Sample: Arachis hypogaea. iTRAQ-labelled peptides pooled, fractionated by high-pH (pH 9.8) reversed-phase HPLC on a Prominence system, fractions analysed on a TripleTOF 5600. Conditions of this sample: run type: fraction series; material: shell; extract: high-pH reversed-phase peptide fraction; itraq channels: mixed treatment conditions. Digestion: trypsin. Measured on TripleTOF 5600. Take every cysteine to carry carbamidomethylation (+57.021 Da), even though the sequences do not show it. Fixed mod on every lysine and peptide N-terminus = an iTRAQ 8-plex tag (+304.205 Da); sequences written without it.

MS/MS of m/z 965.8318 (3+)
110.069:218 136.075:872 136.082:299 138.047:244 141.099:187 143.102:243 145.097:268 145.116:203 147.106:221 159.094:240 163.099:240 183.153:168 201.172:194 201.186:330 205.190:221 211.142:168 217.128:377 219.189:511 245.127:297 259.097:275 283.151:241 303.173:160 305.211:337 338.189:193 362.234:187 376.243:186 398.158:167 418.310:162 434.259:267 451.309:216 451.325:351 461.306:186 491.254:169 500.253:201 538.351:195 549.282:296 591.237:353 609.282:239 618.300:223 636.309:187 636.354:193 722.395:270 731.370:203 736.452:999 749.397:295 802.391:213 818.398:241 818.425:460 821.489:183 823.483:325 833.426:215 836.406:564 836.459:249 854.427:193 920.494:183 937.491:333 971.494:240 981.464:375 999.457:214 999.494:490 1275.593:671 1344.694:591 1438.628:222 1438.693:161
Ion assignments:
ion	m/z
y1 +K	451.325
y2 +S	538.351
y4 +PT	736.452
y5 +S	823.483
y9	1344.694
b1 +E	434.259
b2 +D	549.282
b3 +S	636.309
b4 +I	749.397
b6 +SY	999.494
b8 +FE	1275.593
b9 +Y	1438.693
y6-NH3	920.494
b3-H2O	618.300
b5-H2O	818.425
b6-H2O	981.464
a6	971.494
immonium Y	136.075
whole tag	305.211
What it could be:
  EDSISYFEYLPFYNSPTSK, probability 0.99
Modifications: only the fixed ones
Theoretical neutral mass: 2894.4476 Da
Intensity explained: 41%
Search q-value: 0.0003
Measured neutral mass: 2894.474 Da